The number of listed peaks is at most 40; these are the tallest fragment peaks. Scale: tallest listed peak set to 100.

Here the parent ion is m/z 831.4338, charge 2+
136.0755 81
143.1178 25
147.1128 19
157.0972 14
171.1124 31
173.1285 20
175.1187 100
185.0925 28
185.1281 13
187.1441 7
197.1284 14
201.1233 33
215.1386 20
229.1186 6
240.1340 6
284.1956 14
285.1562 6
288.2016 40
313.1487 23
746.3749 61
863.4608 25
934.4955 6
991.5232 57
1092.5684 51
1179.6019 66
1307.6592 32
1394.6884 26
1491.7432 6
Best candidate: AVPSGASTGAFEAVELR [0.99]
Mods: none; Chemical formula: C72H116N20O25; Calculated monoisotopic mass: 1660.8420 Da; Matched intensity: 78%; Backbone bonds with an ion: 10 of 16; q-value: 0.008; Measured neutral mass: 1660.853 Da; Stretches of unproven order: A1-V2, G5-A6, F11-E15
Fragment matches:
y(1)+ +R: 175.1187
y(2)+ +L: 288.2016
y(7)+: 863.4608
y(8)+ +A: 934.4955
y(9)+ +G: 991.5232
y(10)+ +T: 1092.5684
y(11)+ +S: 1179.6019
y(13)+ +GA: 1307.6592
y(14)+ +S: 1394.6884
y(15)+ +P: 1491.7432
y(15)++: 746.3749
b(2)+ +AV: 171.1124
a(2)+: 143.1178
int PS-CO: 157.0972
int PS: 185.0925
int VP: 197.1284
int VE-CO: 201.1233
int VE: 229.1186
int PSGA: 313.1487

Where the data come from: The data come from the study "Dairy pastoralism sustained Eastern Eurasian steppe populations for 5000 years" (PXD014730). The sample: organism: Homo sapiens (ancient); material: dental calculus; extract: demineralized, SP3 protein extraction. Digested with trypsin. Instrument of acquisition: Q Exactive.